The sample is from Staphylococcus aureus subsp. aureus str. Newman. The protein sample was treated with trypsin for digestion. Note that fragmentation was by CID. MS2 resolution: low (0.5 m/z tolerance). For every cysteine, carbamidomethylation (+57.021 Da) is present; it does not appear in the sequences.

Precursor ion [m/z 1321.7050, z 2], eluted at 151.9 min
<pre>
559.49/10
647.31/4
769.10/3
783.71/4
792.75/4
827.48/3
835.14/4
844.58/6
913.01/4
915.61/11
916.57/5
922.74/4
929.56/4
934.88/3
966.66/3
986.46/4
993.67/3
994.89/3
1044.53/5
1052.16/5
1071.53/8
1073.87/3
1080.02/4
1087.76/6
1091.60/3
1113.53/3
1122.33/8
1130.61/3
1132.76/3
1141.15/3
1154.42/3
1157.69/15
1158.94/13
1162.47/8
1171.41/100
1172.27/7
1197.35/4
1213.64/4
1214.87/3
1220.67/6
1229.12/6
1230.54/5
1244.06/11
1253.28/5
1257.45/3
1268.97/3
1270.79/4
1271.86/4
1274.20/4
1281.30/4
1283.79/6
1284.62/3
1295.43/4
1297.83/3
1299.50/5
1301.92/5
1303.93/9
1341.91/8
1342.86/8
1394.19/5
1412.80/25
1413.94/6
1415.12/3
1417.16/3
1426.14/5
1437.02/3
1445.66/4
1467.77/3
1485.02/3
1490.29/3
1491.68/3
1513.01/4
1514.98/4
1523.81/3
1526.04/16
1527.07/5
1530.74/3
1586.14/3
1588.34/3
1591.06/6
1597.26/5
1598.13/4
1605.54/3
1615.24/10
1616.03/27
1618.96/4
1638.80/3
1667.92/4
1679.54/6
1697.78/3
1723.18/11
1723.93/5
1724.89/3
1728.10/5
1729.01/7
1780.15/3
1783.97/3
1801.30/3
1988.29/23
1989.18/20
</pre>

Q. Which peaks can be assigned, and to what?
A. y5+ = 559.49, y8+ = 844.58, y11+ = 1157.69, y12+ = 1270.79, y13+ = 1341.91, y14+ = 1412.80, y15+ = 1526.04, y19+ = 1988.29, y23++ = 1171.41, b13+ = 1301.92, y23-H2O++ = 1162.47, b12-NH3+ = 1213.64, b13-H2O+ = 1283.79, b15-H2O+ = 1467.77, y9+ or b9+ = 915.61, y13+ isotope = 1342.86, y14+ isotope = 1413.94, y15+ isotope = 1527.07, y19+ isotope = 1989.18

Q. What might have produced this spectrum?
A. SVDPAANPYMALAAILEAGLDGIKNK
How sure: 0.90
Not ruled out: nothing close

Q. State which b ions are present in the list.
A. b13.

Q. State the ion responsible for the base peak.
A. Identity of m/z 1171.41: y23++ - the last 23 residues (PAANPYMALAAILEAGLDGIKNK), charge 2+.